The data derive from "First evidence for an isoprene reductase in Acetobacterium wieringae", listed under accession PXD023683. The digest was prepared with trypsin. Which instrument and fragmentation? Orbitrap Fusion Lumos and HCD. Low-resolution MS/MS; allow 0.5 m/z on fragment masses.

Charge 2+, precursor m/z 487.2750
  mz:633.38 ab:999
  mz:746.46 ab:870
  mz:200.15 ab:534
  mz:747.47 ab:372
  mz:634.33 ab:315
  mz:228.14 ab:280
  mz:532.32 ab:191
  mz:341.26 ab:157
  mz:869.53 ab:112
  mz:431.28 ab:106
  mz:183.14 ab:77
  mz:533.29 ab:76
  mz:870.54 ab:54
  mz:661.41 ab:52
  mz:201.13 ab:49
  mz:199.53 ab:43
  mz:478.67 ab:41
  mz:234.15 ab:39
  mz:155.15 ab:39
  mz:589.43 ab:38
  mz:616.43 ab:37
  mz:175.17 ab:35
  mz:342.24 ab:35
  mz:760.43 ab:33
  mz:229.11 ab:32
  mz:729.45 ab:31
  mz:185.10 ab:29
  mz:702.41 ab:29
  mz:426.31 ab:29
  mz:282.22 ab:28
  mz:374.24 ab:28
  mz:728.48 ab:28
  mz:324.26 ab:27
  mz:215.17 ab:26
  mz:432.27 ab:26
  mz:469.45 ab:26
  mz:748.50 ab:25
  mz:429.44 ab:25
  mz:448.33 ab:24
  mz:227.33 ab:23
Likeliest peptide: NLITTGAQR (prob. 99%)
Calculated mass: 972.5352 Da
Intensity explained: 82%
Backbone bonds with an ion: 6 of 8
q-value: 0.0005
Order taken from the database: N1-L2, A7-Q8
Marked peaks:
y1	175.17
a2	200.15
b2	228.14
b3-NH3	324.26
b3	341.26
y3	374.24
y4	431.28
y4 isotope	432.27
y5	532.32
y5 isotope	533.29
y6-NH3	616.43
y6	633.38
y6 isotope	634.33
y7-H2O	728.48
y7-NH3	729.45
y7	746.46
y7 isotope	747.47